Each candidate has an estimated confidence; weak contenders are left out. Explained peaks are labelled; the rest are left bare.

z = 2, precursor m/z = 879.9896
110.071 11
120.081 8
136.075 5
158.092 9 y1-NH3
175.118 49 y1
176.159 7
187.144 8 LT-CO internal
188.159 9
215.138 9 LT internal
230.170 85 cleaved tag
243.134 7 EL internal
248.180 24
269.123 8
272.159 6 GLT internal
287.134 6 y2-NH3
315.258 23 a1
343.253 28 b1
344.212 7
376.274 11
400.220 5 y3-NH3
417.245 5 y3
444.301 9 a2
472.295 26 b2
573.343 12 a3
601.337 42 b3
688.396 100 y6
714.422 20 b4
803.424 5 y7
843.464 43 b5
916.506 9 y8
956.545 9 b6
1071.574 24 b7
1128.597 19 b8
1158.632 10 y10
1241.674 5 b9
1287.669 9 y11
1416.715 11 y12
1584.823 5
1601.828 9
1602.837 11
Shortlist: {"(+229.16)-LEELEIDGLTLER": "very high"}
Monoisotopic mass: 1757.9614 Da
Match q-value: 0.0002
Precursor neutral mass: 1757.965 Da
Order not shown by the fragments: L11-E12

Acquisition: enzyme=trypsin.